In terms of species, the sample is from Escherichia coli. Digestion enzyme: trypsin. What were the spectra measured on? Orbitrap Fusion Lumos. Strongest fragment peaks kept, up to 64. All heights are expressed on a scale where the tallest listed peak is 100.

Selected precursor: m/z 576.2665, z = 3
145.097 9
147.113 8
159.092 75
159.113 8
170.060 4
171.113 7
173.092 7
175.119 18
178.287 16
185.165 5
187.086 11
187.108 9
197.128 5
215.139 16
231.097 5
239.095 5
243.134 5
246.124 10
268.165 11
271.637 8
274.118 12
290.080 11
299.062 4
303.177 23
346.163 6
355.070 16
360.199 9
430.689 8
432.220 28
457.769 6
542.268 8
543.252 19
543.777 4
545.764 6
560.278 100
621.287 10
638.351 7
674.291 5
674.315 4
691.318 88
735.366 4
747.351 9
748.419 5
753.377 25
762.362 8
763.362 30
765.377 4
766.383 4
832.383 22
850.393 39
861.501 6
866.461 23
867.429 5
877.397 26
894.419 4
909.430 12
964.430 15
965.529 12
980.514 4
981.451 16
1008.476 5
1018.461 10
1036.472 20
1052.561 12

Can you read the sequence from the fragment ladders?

In neutral form, the 3+ precursor at m/z 576.2665 has a mass of 1725.778 Da.

Reading the y ions from the C-terminus, with water plus a proton (19.018) as the start:
y1 175.119: +156.101 = R
y2 303.177: +128.058 = Q
y3 432.220: +129.043 = E
y4 560.278: +128.058 = Q
y5 691.318: +131.040 = M
y6 877.397: +186.079 = W
y7 964.430: +87.033 = S
Delta (MH+ - last y): 762.35 = a stretch that the mass alone does not identify

We read the b series from the N-terminus, starting from a proton (1.007):
b ion 621.287: +620.280 = a stretch that the mass alone does not identify
b ion 763.362: +142.075 = perhaps A + A
b ion 850.393: +87.031 = S
b ion 1036.472: +186.079 = W

Result: [gap 620.280][gap 142.075]SWMQEQR, incomplete where a mass is shown.

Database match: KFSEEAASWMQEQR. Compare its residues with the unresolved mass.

620.280 = KFSEE (calculated 620.281)
142.075 = AA (calculated 142.074)
Its calculated mass is 1725.778 Da, and the precursor gives 1725.778.

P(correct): 99%
Fragment assignments: 560.278 y4, 691.318 y5, 159.092 imm(W), 850.393 b8, 763.362 b7, 432.220 y3, 877.397 y6, 303.177 y2, 832.383 b8-H2O, 1036.472 b9, 543.252 y4-NH3, 175.119 y1, 964.430 y7, 274.118 internal-SW, 621.287 b5, 1018.461 b9-H2O, 246.124 internal-SW-CO, 271.637 y4-H2O(2+), 542.268 y4-H2O, 430.689 y6-NH3(2+), 346.163 y5(2+), 1008.476 a9, 674.291 y5-NH3, 735.366 a7, 674.315 b6-H2O